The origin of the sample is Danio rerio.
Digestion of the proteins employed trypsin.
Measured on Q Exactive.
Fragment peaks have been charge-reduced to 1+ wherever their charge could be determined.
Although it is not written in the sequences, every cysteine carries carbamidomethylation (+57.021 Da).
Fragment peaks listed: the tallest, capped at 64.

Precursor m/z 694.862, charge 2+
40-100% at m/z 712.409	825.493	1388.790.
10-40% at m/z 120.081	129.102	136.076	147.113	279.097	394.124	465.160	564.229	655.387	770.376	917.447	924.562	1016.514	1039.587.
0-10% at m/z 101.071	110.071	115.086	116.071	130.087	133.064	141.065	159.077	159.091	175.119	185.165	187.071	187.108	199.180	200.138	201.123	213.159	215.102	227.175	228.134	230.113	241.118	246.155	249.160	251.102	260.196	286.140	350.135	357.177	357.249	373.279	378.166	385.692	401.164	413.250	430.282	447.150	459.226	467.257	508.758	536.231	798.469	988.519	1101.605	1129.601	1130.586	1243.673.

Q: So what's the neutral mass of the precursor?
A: 1387.709 Da, found by subtracting 1.00728 from the m/z and multiplying the difference by 2.

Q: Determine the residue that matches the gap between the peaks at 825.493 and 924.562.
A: Gap of 99.069 observed, consistent with residue mass 99.068 for valine (V).

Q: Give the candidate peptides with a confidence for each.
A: ADYDVIGPQALAR
Confidence: 0.99
Could also be: none in contention

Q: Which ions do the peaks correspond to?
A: 712.409 (y7), 825.493 (y8), 136.076 (imm. Y), 655.387 (y6), 465.160 (b4), 279.097 (DY internal), 924.562 (y9), 564.229 (b5), 1039.587 (y10), 394.124 (DYD internal), 187.071 (b2), 175.119 (y1), 251.102 (DY-CO internal), 536.231 (a5), 378.166 (YDV internal), 101.071 (imm. Q), 159.077 (a2), 215.102 (DV internal), 350.135 (b3), 185.165 (VI-CO internal), 447.150 (b4-H2O), 246.155 (y2), 187.108 (DV-CO internal), 413.250 (y8^2), 213.159 (VI internal), 430.282 (y4)

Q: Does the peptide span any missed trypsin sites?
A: None.